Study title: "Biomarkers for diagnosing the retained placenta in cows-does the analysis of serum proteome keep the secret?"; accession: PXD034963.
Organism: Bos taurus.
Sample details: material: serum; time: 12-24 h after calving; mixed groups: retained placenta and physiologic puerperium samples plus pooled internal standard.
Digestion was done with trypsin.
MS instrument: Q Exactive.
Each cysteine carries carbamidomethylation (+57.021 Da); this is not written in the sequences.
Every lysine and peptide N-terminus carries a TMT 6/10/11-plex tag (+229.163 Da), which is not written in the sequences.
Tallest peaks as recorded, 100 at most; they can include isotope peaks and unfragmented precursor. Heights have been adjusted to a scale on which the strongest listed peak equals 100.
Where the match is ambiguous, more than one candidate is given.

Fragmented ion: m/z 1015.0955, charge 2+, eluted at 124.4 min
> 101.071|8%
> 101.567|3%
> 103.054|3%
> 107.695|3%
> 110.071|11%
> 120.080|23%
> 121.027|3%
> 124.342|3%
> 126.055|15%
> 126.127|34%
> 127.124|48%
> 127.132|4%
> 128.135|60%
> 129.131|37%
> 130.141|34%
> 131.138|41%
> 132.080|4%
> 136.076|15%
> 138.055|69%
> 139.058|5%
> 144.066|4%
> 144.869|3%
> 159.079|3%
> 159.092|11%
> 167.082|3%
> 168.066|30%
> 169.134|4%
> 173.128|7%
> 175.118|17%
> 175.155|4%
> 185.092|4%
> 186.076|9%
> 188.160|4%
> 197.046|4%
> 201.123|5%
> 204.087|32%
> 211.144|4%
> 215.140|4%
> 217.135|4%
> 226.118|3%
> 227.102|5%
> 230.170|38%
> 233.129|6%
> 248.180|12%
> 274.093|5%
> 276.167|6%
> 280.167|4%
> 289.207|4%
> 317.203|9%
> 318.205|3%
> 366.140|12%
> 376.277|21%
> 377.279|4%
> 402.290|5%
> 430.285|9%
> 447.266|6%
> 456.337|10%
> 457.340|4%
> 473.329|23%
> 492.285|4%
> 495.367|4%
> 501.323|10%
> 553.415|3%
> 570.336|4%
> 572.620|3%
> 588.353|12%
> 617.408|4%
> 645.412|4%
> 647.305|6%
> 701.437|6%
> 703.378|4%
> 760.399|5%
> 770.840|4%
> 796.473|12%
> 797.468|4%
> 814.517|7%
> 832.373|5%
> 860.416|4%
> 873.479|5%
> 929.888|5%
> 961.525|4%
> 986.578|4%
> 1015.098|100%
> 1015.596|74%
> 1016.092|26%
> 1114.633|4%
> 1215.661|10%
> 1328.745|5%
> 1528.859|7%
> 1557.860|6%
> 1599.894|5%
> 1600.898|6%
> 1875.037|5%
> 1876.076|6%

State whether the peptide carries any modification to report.
No reportable modification.

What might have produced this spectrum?
SIASLLTQILLGAGGETR
Certainty: 99%
Lower-ranked matches: -

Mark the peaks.
101.071,immonium Q
126.127,reporter ion
127.124,reporter ion
127.132,reporter ion
128.135,reporter ion
129.131,reporter ion
130.141,reporter ion
131.138,reporter ion
175.118,y1
230.170,whole tag
276.167,y2
289.207,a1
317.203,b1
318.205,b1 M+1
402.290,a2
430.285,b2
473.329,a3
501.323,b3
570.336,b4-H2O
588.353,b4
647.305,y7
701.437,b5
760.399,y8
814.517,b6
873.479,y9
986.578,y10
1015.098,precursor^2
1015.596,precursor^2 M+1
1016.092,precursor^2 M+2
1114.633,y11
1215.661,y12
1328.745,y13
1528.859,y15
1599.894,y16
1600.898,y16 M+1

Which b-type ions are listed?
b1, b2, b3, b4, b5 and b6.

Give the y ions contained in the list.
y1, y2, y7, y8, y9, y10, y11, y12, y13, y15 and y16.